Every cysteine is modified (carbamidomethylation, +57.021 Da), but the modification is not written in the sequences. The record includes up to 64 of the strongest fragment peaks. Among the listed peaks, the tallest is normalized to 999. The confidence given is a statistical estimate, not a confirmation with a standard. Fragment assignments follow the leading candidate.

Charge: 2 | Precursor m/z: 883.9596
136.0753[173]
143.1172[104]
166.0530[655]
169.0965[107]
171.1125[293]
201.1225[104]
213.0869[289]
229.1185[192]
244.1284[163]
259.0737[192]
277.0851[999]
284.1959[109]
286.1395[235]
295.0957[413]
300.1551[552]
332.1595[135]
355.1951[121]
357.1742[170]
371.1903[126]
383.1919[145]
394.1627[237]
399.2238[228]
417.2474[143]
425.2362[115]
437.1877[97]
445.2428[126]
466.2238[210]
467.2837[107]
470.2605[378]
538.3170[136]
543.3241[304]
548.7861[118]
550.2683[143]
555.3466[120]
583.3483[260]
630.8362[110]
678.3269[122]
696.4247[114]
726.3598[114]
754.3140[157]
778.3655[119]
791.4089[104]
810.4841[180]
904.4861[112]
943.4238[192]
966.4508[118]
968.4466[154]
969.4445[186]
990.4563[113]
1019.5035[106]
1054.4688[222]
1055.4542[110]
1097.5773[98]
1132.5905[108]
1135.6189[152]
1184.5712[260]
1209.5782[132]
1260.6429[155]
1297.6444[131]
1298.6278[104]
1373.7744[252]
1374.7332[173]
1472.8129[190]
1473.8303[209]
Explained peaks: 143.1172 -> a2 | 166.0530 -> y1 | 171.1125 -> b2 | 201.1225 -> internal EV-CO | 229.1185 -> internal EV | 277.0851 -> y2-H2O | 284.1959 -> internal VAL | 286.1395 -> internal GEV | 295.0957 -> y2 | 300.1551 -> b3 | 357.1742 -> internal GEVA | 394.1627 -> y3 | 399.2238 -> b4 | 437.1877 -> internal QGNH | 470.2605 -> b5 | 555.3466 -> a6 | 583.3483 -> b6 | 630.8362 -> b12(2+) | 696.4247 -> b7 | 943.4238 -> y8 | 1054.4688 -> y9-NH3 | 1184.5712 -> y10 | 1297.6444 -> y11 | 1472.8129 -> b14
Top hit: LGEVALLQGNHQIVEM[+15.9949], probability 99%
Mods: oxidation on M16 | Formula: C76H127N21O25S | Monoisotopic mass: 1765.9033 Da | Precursor mass error: +0.8 ppm | Explained intensity: 52% | Bonds covered: 11 of 15 | Source protein: Coatomer subunit alpha (COPA, P53621) | Location: 677-692 | Residues whose order the peaks leave open: L1-G2, G9-Q12

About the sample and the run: Sample organism: Homo sapiens. Sample details: material: colorectal tissue, microdissected cells (FFPE); clinical group: adenoma. The method of fragmentation was HCD.